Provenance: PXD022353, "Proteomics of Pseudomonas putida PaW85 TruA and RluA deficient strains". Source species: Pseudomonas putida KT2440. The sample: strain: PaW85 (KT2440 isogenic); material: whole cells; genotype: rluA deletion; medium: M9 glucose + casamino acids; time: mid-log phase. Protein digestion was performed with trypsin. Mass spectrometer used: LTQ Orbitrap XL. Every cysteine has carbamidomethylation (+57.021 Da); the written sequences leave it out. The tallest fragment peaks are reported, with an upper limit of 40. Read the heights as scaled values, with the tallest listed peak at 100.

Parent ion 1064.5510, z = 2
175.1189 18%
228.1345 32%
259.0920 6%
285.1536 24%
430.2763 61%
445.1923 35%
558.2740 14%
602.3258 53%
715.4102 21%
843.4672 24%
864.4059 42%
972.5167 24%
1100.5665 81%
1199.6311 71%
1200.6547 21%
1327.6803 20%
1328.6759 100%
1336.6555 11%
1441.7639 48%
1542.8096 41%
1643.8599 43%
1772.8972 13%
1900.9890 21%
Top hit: VQGAETTLEVQQ[Deamidated]QLGDGVVR
Match confidence: 95%
Elemental formula: C89H150N26O34 | Calculated monoisotopic mass: 2127.0808 Da | Mass error: +3.1 ppm | Intensity explained: 79% | Protein's organism: Pseudomonas putida | Neutral mass: 2127.087 Da | Order not shown by the fragments: V1-Q2, G15-D16, G17-V19
Ions assigned:
ion	m/z
y_1	175.1189
b_2	228.1345
b_3	285.1536
y_4	430.2763
y_6	602.3258
y_7	715.4102
y_8	843.4672
y_9	972.5167
y_10	1100.5665
y_11	1199.6311
y_12	1328.6759
y_13	1441.7639
y_14	1542.8096
y_15	1643.8599
y_16	1772.8972